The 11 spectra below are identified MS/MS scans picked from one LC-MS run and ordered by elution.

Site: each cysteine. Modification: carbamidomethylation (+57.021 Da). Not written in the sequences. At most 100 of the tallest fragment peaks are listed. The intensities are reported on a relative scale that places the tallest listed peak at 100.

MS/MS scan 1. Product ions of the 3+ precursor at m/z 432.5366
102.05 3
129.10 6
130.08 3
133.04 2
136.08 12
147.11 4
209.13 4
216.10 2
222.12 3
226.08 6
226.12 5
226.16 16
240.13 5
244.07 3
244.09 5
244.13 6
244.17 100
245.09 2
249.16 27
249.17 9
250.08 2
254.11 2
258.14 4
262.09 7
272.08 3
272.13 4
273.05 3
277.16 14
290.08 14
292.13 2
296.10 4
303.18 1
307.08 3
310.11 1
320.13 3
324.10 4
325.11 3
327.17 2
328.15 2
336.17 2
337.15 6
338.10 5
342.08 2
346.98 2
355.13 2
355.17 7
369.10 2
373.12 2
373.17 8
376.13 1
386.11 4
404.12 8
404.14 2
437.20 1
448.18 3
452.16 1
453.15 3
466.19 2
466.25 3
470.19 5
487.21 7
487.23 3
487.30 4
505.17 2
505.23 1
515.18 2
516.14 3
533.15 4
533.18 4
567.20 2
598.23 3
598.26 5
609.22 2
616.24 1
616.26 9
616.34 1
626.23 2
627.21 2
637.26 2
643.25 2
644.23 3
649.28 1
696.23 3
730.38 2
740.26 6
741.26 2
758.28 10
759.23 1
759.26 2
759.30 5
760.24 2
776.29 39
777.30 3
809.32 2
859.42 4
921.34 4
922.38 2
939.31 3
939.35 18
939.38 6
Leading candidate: LYCENEKDPK
P(correct): 99%
Fragment assignments:
y2 244.17
a2 249.16
y2-H2O 226.16
b2 277.16
Y immonium 136.08
y1-H2O 129.10
y1 147.11
y7 859.42
y4 487.30
E immonium 102.05
y1-NH3 130.08
YCE internal 453.15
y6 730.38
b6 809.32
b3 437.20
y5 616.34

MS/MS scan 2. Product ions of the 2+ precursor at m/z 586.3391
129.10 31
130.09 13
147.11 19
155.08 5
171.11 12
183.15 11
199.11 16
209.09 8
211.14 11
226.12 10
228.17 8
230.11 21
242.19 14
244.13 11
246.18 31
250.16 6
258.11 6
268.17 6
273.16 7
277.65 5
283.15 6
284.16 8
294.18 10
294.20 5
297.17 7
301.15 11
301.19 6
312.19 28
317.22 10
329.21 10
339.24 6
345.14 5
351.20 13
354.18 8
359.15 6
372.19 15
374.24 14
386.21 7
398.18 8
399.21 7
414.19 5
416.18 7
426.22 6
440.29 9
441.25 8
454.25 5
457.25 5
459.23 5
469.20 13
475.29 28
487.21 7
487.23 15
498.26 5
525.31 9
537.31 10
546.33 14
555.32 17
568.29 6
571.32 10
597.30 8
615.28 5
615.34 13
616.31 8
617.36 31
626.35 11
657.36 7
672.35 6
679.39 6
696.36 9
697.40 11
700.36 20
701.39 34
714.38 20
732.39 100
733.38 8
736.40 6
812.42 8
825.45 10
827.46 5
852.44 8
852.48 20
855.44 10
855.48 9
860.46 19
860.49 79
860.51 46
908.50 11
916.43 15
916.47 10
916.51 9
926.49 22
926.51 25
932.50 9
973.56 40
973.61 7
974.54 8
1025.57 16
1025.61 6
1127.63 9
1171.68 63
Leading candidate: TPIKDAATGAVK
P(correct): 99%
Fragment assignments:
y8 732.39
y9 860.49
p 1171.68
y10 973.56
y7 617.36
y2 246.18
b3 312.19
y5 475.29
b10 926.49
y8-H2O 714.38
y1 147.11
b5 555.32
b11 1025.57
b2 199.11
y4 374.24
IK internal 242.19
y6 546.33
y1-NH3 130.09
a2 171.11
b10-H2O 908.50
b7 697.40
PI-CO internal 183.15
PI internal 211.14
b6 626.35
b9 855.44
b3-H2O 294.18
y3 317.22
b5-H2O 537.31
b4 440.29
y2-H2O 228.17
KDAA internal 386.21
b7-H2O 679.39

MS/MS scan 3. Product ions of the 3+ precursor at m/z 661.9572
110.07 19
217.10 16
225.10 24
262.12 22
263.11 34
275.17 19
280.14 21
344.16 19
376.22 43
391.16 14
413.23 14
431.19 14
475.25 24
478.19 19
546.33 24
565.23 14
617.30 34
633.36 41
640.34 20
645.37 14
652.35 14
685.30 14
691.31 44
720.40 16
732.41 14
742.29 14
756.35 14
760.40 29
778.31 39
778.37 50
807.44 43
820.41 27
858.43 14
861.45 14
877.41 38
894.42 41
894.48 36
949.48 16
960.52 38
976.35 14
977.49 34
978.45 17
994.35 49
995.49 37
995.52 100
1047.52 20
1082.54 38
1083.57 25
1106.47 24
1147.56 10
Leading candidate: SHSHEDEDGIVSSEYHR
P(correct): 90%
Fragment assignments:
b9 994.35
y5 691.31
y7 877.41
b2 225.10
y3 475.25
y9 1047.52
H immonium 110.07
b9-H2O 976.35

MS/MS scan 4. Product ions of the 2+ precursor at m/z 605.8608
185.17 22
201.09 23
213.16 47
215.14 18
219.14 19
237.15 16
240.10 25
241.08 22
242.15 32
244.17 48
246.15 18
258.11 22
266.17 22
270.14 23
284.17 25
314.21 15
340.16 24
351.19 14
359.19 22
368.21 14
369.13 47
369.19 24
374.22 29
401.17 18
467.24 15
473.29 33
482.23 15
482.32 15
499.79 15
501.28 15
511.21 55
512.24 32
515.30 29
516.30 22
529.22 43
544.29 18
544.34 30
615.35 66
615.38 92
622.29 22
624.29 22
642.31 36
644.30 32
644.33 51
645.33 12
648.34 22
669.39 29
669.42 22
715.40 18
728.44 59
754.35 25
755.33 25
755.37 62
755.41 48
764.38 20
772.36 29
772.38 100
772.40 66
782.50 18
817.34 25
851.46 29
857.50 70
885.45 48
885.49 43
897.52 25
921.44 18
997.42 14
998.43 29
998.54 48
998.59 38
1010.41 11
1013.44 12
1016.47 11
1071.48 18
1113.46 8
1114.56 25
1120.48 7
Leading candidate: LVTISPNNKPK
P(correct): 90%
Fragment assignments:
y2 244.17
b2 213.16
y9 998.59
y8 897.52
a2 185.17
b3 314.21
y9^2 499.79

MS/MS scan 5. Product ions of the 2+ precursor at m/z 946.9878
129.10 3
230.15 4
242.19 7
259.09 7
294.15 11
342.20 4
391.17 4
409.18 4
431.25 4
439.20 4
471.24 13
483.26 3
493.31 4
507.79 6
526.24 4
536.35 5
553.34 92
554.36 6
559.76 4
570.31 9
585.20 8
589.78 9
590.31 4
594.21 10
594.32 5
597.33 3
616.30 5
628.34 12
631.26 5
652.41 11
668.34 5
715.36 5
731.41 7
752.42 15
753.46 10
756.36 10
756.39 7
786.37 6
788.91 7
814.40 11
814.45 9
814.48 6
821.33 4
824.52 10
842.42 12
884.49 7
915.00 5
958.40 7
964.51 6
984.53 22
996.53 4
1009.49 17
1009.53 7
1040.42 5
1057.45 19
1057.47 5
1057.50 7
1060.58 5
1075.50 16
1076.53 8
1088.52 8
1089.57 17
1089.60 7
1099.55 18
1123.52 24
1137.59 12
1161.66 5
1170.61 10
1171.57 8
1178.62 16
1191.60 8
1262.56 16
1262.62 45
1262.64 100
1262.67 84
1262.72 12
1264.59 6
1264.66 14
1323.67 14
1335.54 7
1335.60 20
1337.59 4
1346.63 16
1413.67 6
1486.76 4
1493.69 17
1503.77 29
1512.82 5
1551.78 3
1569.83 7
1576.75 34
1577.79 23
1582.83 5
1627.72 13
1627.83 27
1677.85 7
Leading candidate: VLEEVADKPQTEFLM[Oxidation]K
P(correct): 90%
Fragment assignments:
y8 1009.49
y11 1323.67
b4 471.24
y9 1137.59
y2 294.15
b5 570.31
b7 756.39
b8 884.49
b9-NH3 964.51
b14-NH3 1582.83
p-CH4SO^2 915.00
b3 342.20
b13 1486.76
y1-H2O 129.10
y13 1551.78

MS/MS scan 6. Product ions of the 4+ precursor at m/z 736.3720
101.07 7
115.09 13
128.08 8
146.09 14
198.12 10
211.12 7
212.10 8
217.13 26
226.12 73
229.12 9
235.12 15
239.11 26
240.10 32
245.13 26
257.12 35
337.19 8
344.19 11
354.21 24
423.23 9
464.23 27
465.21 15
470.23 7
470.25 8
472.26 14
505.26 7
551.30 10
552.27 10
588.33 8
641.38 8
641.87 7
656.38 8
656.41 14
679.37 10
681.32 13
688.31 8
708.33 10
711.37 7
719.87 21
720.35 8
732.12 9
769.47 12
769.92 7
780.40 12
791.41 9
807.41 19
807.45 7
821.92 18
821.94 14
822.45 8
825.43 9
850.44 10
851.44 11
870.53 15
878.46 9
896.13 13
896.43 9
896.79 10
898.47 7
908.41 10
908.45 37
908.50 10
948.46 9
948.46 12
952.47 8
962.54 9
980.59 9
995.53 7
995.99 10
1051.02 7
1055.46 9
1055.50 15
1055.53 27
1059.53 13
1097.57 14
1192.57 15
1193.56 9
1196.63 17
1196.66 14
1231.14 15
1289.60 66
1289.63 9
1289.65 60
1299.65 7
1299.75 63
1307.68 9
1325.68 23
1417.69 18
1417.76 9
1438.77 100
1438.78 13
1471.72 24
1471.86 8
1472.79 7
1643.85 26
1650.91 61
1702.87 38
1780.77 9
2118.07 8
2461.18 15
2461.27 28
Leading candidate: QQPQPFVQSM[Oxidation]LPQKPHFGAVEETFR
P(correct): 99%
Fragment assignments:
y8 908.45
b2 257.12
b2-NH3 240.10
y21 2461.27
b4-H2O 464.23
y9 1055.53
b2-H2O 239.11
b7-H2O 807.41
y14^2 821.92
b4-NH3 465.21
y21^2 1231.14
y10 1192.57
QPFV internal 472.26
y18^2 1059.53
y5 681.32
y23^3 896.13
y6 780.40
y7 851.44
b6-H2O 708.33
y4 552.27
p-NH3^4 732.12
y11 1289.63
y12 1417.76
y15^2 878.46
b7 825.43
y18 2118.07
PQPF internal 470.25
PQKPH internal 588.33
y18-NH3^2 1051.02
a1 101.07

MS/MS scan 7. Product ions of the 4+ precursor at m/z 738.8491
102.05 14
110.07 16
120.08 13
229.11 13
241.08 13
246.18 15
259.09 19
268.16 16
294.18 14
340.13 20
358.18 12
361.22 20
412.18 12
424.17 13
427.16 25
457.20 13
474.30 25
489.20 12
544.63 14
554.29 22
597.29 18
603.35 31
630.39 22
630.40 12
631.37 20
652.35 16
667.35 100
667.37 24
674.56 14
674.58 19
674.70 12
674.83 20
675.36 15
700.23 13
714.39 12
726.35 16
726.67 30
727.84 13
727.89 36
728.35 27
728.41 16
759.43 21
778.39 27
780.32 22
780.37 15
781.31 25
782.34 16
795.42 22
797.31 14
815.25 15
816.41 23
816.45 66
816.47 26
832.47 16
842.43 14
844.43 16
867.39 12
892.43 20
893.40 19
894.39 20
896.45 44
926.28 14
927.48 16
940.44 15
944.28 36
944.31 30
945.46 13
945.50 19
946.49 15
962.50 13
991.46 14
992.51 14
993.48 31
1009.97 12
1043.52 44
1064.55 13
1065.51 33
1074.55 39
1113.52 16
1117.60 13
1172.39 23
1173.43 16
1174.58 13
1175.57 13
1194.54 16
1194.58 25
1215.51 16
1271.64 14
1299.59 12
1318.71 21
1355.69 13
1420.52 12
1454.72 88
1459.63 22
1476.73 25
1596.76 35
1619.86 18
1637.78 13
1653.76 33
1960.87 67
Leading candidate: DSHSPEGSTATYHLLGPQEEGEGVLDVK
P(correct): 90%
Fragment assignments:
y8 816.45
y10 1074.55
b15 1596.76
b16 1653.76
y4 474.30
b4 427.16
y6 630.39
y7 759.43
b3 340.13
y3 361.22
y9 945.50
b12-H2O 1215.51
H immonium 110.07
y9-H2O 927.48
y2 246.18
b8 797.31
y18^2 992.51

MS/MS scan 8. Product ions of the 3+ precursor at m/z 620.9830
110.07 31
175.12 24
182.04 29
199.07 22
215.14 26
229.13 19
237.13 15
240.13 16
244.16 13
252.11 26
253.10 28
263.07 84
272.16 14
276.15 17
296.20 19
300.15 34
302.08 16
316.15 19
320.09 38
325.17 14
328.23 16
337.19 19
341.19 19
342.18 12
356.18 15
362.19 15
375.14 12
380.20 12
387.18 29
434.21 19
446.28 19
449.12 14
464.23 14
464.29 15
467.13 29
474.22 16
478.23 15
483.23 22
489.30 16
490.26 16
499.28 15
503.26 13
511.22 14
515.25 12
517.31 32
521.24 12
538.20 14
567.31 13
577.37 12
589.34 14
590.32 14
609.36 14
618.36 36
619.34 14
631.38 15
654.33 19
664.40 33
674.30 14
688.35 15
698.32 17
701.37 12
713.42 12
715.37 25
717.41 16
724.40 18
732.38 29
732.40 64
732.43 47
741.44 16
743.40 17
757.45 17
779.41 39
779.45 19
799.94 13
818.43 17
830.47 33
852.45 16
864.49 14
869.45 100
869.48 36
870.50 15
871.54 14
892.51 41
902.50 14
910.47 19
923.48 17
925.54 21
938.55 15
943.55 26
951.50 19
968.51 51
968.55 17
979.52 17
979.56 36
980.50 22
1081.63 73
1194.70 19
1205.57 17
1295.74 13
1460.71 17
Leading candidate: DM[Oxidation]GM[Oxidation]VTILVHNTASALR
P(correct): 99%
Fragment assignments:
y8 869.45
b2 263.07
y10 1081.63
y7 732.40
y9 968.51
b3 320.09
y6 618.36
y5 517.31
b4 467.13
y7-NH3 715.37
y1 175.12
b2-CH4SO 199.07
y11 1194.70
y9-NH3 951.50
y4 446.28
b3-H2O 302.08
SAL internal 272.16
b4-H2O 449.12
y11-NH3^2 589.34
y12 1295.74
y15^2 799.94

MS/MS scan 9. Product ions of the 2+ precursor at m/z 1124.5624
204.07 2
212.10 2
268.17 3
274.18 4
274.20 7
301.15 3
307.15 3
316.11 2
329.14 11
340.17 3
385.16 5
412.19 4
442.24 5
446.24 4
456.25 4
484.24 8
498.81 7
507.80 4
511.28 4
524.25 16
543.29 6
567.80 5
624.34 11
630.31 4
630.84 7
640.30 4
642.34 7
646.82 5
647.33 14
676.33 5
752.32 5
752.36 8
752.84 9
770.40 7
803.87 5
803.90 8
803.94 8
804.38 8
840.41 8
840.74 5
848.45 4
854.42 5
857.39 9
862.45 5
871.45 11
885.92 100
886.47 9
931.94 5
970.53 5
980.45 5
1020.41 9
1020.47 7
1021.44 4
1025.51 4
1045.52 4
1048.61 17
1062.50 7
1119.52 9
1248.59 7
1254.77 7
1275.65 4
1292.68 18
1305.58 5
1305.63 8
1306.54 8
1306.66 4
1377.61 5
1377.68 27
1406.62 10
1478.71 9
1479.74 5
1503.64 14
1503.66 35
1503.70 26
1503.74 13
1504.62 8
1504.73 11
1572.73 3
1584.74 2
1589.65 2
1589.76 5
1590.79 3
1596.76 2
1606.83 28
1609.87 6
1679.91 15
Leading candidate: NDVITVQTPAFAESVTEGDVR
P(correct): 90%
Fragment assignments:
y13 1377.68
b3 329.14
b6-H2O 624.34
b8 871.45
y14 1478.71
y15^2 803.90
b7 770.40
b6 642.34
y10 1062.50
b5 543.29
y6 676.33
y15-NH3 1589.76
b4 442.24
b8-NH3 854.42
y4 446.24
a3 301.15

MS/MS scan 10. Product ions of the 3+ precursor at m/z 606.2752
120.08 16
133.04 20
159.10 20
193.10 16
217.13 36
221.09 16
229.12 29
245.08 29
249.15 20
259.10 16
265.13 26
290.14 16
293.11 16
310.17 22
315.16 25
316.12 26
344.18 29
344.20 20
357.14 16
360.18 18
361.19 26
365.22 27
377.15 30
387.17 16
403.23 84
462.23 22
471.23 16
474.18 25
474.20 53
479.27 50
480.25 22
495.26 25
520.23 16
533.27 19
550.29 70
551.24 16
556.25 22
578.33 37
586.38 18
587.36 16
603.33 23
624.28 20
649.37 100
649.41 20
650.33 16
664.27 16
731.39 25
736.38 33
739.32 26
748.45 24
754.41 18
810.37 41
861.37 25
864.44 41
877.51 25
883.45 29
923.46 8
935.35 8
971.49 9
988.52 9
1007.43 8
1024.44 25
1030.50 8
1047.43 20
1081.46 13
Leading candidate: GYPFNDVCQWFIDR
P(correct): 90%
Fragment assignments:
y3 403.23
y4 550.29
PFND internal 474.20
y6 864.44
y5 736.38
FND internal 377.15
C(cam) immonium 133.04
y4-NH3 533.27
y5-NH3^2 360.18
b2 221.09
F immonium 120.08
a2 193.10
y2 290.14
b9 1081.46
y7-NH3 1007.43

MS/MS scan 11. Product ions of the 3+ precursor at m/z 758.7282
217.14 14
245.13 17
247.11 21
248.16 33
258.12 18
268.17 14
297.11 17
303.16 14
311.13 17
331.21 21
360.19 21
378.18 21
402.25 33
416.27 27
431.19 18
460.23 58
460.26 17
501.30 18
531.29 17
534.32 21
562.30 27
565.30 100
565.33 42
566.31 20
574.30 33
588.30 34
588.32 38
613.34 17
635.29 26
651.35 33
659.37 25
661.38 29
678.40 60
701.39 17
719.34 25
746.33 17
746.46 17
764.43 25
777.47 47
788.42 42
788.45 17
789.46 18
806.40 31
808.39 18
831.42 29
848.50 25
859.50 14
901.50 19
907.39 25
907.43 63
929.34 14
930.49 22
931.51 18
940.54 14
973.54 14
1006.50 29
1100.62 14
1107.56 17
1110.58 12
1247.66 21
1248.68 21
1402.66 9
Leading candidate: M[Oxidation]VLVDLPGVINTVTSGMAPDTK
P(correct): 90%
Fragment assignments:
y9 907.43
y4 460.23
b5 574.30
y2 248.16
y10 1006.50
y7 719.34
b2 247.11
b3 360.19
b9 940.54

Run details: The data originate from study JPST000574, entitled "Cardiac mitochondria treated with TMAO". Taxon: Mus musculus. The study asks whether trimethylamine N-oxide (TMAO), elevated when brown adipose tissue fails in heart failure, impairs cardiac mitochondria. Cardiac mitochondrial fractions from wild-type mice infused with TMAO or PBS were separated by SDS-PAGE; each lane was cut into 7 gel sections and each section digested and injected in duplicate. Recorded for this sample: run type: fraction series; material: cardiac mitochondria; extract: SDS-PAGE in-gel tryptic digest. The proteins had been digested by trypsin. Spectra were acquired on TripleTOF 5600.